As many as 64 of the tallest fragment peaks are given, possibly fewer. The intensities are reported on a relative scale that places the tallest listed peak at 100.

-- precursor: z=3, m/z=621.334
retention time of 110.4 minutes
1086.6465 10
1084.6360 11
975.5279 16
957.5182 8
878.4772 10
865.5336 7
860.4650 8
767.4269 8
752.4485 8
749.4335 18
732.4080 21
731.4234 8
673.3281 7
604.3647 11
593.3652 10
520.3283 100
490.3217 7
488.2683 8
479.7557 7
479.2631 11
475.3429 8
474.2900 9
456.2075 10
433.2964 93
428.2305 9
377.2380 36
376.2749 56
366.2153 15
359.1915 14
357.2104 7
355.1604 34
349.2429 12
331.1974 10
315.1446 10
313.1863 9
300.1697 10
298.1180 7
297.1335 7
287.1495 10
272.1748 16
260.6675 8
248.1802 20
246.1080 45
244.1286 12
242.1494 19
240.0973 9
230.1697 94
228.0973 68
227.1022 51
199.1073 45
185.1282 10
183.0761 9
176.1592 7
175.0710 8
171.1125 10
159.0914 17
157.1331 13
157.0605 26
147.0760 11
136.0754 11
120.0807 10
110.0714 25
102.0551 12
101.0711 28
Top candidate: SSALQWLTPEQTSGK[TMT6plex] (confidence 0.99)
Modified residues: a TMT 6/10/11-plex tag on K15 | Calculated monoisotopic mass: 1860.9784 Da | Bond coverage: 10 of 14 | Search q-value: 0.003 | Protein match: Leukotriene A-4 hydrolase (Lta4h, P24527) | Residues: 113-127 | Order not fixed by the main ion series: Q5-W6, L7-T8, Q11-T12
Explained peaks: imm Q (101.0711), imm E (102.0551), a2 (147.0760), b2-H2O (157.0605), internal-AL-CO (157.1331), imm W (159.0914), internal-TP-CO (171.1125), b2 (175.0710), internal-AL (185.1282), internal-TP (199.1073), internal-PE (227.1022), b3-H2O (228.0973), intact tag (230.1697), internal-LQ (242.1494), b3 (246.1080), y3^2 (260.6675), internal-WL-CO (272.1748), internal-QW-CO (287.1495), internal-WL (300.1697), internal-ALQ (313.1863), internal-QW (315.1446), a4 (331.1974), internal-PEQ (355.1604), b4 (359.1915), y5-H2O^2 (366.2153), y1 (376.2749), internal-LQW (428.2305), y2 (433.2964), internal-TPEQ (456.2075), y7-H2O^2 (479.2631), y7-NH3^2 (479.7557), y7^2 (488.2683), y3 (520.3283), b6 (673.3281), y5-H2O (731.4234), y5-NH3 (732.4080), y5 (749.4335), y6-H2O (860.4650), y6 (878.4772), y7-H2O (957.5182), y7 (975.5279)

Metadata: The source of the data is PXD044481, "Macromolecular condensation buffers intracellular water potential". This one is from Mus musculus. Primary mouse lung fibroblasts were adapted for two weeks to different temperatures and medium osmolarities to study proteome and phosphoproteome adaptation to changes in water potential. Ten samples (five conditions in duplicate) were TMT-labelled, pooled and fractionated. Experimental condition: material: primary lung fibroblasts; tmt channels: control, hypoosmotic, hyperosmotic, low temperature, high temperature (duplicates) mixed in one run. Enzyme used for proteolysis: trypsin. Acquired on Q Exactive with HCD.